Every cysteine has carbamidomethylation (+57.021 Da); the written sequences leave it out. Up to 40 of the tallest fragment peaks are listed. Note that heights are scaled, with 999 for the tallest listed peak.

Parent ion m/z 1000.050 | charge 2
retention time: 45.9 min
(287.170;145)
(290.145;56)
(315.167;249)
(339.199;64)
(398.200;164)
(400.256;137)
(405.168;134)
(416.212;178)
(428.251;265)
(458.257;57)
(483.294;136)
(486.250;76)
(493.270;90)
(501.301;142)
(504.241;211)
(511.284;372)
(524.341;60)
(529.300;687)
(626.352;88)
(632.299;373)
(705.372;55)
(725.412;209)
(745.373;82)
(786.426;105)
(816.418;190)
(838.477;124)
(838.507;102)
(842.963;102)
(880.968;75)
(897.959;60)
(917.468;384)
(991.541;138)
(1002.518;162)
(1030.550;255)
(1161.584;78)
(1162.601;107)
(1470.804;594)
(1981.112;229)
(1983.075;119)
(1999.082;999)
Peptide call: ASGVLTPVLMLTALGAVDDR (secure)
Calculated monoisotopic mass: 1998.0820 Da
Bonds covered: 14 of 19
Source protein: Two-component response regulator protein (CCNA_01351, A0A0H3C6A7)
Organism: Caulobacter vibrioides
Measured neutral mass: 1998.085 Da
Order not fixed by the main ion series: A1-V4, G15-A16, D19-R20
Ion assignments: {"p": 1999.082, "b6": 529.300, "y14": 1470.804, "y9": 917.468, "y6": 632.299, "b6-H2O": 511.284, "b5": 428.251, "y10": 1030.550, "b4": 315.167, "y4": 504.241, "b8": 725.412, "y8": 816.418, "a4": 287.170, "a6": 501.301, "p-NH3^2+": 991.541, "a5": 400.256, "y3": 405.168, "y15^2+": 786.426, "b9": 838.507, "y16^2+": 842.963, "b7": 626.352, "y7": 745.373, "y11": 1161.584, "y2": 290.145}

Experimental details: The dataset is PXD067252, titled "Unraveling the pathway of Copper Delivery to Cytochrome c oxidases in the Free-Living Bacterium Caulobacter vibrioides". Sample: Caulobacter vibrioides NA1000. Conditions of this sample: strain: NA1000; material: whole cells. Proteins were digested with trypsin. Recorded on timsTOF Pro.